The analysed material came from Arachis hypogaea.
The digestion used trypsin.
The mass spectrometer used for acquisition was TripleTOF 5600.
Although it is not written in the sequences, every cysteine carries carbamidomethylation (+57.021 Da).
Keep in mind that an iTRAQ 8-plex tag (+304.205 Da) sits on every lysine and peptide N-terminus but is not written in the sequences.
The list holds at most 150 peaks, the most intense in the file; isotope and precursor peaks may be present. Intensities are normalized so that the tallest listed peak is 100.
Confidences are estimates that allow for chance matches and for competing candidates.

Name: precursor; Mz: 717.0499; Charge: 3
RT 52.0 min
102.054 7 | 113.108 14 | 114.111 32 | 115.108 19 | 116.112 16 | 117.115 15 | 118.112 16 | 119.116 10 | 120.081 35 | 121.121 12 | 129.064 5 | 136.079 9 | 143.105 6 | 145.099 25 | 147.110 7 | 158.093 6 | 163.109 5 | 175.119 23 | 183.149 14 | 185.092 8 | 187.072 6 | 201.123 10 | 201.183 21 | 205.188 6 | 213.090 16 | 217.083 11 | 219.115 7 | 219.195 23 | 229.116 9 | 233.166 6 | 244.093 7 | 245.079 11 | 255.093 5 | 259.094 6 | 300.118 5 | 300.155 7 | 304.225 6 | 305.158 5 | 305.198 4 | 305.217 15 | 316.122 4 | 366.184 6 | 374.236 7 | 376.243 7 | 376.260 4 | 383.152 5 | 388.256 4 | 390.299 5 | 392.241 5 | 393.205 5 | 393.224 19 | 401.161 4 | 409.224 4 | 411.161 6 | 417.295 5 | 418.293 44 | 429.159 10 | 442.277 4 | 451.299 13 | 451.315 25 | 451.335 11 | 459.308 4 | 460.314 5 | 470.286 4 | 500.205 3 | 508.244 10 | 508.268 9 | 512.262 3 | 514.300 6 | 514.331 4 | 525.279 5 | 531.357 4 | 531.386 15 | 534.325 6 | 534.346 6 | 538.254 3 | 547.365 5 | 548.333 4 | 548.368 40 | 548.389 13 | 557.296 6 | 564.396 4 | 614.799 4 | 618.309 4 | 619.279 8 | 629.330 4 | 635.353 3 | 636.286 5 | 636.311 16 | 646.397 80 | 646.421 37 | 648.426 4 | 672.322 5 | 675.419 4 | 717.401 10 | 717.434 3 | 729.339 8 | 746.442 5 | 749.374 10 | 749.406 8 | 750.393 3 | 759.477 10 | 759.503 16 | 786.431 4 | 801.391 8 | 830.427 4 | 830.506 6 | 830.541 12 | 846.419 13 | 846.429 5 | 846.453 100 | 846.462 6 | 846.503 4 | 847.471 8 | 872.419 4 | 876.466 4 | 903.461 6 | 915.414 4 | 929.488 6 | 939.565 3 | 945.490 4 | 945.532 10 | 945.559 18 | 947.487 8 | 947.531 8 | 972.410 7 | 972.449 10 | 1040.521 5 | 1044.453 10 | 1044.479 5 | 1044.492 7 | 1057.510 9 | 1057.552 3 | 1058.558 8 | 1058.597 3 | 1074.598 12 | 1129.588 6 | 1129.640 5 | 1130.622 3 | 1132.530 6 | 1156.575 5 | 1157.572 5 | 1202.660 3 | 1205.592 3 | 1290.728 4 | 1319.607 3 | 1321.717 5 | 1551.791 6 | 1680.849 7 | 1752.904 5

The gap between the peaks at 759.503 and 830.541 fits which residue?
gap=71.038; residue=alanine (A); residue mass=71.037

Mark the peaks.
102.054 immonium E, 113.108 tag reporter, 114.111 tag reporter, 115.108 tag reporter, 116.112 tag reporter, 117.115 tag reporter, 118.112 tag reporter, 119.116 tag reporter, 121.121 tag reporter, 158.093 y1-NH3, 175.119 y1, 300.155 DIA internal, 305.158 y2-NH3, 390.299 a1, 393.224 y3, 418.293 b1, 508.244 y4, 531.386 b2, 618.309 y5-H2O, 619.279 y5-NH3, 636.311 y5, 646.397 b3, 749.406 y6, 759.503 b4, 801.391 y14-NH3^2, 830.541 b5, 846.453 y7, 929.488 y8-H2O, 945.559 b6, 947.487 y8, 1057.552 y9-H2O, 1074.598 b7, 1202.660 b8, 1319.607 y11

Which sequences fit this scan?
#1 LLDIADEQTPLQDAFR, high

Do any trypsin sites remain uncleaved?
Count: 0.

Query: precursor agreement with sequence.
Calculation gives m/z 717.0529, hence an error of -4.2 ppm.

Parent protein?
Uncharacterized protein (Ahy_A01g004675, A0A445EWS6), residues 220 to 235; number of other genes with the same peptide: 1.

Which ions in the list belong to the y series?
y1, y3, y4, y5, y6, y7, y8 and y11.